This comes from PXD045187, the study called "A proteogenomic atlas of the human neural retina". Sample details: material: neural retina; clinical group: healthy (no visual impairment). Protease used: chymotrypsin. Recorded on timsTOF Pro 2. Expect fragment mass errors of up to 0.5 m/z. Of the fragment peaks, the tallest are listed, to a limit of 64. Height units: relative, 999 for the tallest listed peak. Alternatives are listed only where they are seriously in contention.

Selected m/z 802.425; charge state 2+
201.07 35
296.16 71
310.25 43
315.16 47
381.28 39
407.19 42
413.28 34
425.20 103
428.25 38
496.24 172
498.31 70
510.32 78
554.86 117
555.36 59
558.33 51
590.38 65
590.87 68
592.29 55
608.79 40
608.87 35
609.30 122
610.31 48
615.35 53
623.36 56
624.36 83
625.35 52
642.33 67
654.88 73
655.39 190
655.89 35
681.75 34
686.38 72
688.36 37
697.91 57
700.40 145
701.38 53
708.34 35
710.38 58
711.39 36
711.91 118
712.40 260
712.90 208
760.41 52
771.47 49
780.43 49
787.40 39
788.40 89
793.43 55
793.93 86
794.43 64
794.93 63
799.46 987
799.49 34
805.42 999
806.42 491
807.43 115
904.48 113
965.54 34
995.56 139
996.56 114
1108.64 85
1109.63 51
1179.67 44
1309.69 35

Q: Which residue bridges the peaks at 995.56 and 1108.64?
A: Delta = 113.08; match: leucine or isoleucine (L/I) (residue mass 113.08).

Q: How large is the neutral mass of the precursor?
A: 1602.835 Da; that is (m/z − 1.00728) times 2.

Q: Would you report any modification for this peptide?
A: Modified: yes (carbamidomethylation on C5).

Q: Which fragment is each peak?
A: 296.16 [y2 +NY], 425.20 [y3 +E], 496.24 [y4 +A], 609.30 [y5 +L], 708.34 [y6 +V], 805.42 [y7 +P], 904.48 [y8 +V], 710.38 [y13(2+)], 700.40 [b7], 799.46 [b8 +V], 995.56 [b10 +PV], 1108.64 [b11 +L], 554.86 [b11(2+)], 1179.67 [b12 +A], 711.91 [b14(2+) +EN], 407.19 [y3-H2O], 592.29 [y5-NH3], 787.40 [y7-H2O], 788.40 [y7-NH3], 771.47 [a8], 793.43 [precursor-H2O(2+)], 610.31 [y5 13C], 701.38 [b7 13C], 806.42 [y7 13C], 1109.63 [b11 13C]

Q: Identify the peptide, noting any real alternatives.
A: IAGKC[+57.0215]GLVPVLAENY
Confidence: very strong

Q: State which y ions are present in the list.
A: y2, y3, y4, y5, y6, y7, y8 and y13.